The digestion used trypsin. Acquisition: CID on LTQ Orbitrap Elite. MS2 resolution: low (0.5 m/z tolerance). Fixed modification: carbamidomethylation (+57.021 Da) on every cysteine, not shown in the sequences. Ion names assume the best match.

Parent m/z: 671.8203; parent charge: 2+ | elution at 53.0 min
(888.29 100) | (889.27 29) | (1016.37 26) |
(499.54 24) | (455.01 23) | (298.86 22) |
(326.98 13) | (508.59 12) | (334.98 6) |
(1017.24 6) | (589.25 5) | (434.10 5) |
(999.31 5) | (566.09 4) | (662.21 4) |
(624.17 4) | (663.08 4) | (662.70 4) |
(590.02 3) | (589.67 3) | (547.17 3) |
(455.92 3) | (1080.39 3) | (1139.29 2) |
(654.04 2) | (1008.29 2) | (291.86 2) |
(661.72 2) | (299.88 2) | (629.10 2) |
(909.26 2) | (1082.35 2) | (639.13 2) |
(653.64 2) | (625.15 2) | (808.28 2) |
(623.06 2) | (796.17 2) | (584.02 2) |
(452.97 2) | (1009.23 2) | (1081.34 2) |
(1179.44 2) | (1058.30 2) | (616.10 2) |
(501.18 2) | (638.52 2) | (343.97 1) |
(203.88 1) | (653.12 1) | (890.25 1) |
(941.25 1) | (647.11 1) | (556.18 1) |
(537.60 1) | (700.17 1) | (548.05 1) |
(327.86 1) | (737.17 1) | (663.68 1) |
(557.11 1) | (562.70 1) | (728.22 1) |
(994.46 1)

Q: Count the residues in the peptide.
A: A total of 11 residues.

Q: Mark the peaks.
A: 334.98 = y3+, 434.10 = y4+, 547.17 = y5+, 888.29 = y8+, 1016.37 = y9+, 508.59 = y9++, 326.98 = b2+, 455.01 = b3+, 796.17 = b6+, 909.26 = b7+, 1008.29 = b8+, 1139.29 = b9+, 999.31 = y9-NH3+, 499.54 = y9-H2O++, 298.86 = a2+, 639.13 = a5+, 662.70 = precursor-H2O++, 455.92 = b3+ isotope, 548.05 = y5+ isotope, 889.27 = y8+ isotope, 1009.23 = b8+ isotope, 1017.24 = y9+ isotope

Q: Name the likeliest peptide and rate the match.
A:
1) YYQPDEIVMGK (0.98)

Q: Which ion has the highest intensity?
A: That's y8+ at m/z 888.29, in other words the last 8 residues (PDEIVMGK), charge 1+.

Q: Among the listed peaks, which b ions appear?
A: b2, b3, b6, b7, b8 and b9.